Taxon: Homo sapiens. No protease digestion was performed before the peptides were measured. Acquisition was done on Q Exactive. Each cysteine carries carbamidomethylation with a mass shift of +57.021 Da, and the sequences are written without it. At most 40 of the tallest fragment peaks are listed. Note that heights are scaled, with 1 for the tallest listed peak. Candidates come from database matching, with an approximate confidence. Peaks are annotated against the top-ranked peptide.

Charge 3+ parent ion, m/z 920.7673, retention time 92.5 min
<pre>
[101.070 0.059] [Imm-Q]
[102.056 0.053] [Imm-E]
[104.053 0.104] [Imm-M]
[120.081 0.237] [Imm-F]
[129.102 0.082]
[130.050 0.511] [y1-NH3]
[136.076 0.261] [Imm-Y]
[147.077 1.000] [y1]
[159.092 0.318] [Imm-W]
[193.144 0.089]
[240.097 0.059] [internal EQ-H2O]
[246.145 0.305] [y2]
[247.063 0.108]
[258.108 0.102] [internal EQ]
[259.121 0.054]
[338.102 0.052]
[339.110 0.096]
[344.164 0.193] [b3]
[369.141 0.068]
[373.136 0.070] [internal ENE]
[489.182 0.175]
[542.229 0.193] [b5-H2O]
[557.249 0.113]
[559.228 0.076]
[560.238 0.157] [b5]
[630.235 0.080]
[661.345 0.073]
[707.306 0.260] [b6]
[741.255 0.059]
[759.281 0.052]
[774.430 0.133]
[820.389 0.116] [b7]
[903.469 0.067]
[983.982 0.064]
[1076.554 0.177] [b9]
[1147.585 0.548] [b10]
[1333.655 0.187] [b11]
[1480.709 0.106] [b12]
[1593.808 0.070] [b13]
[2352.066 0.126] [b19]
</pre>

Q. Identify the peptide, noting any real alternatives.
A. {"(+42.01)-AMVSEFLKQAWFIENEEQEYVQ": "firm, 99%"}

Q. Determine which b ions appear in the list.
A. b3, b5, b6, b7, b9, b10, b11, b12, b13 and b19.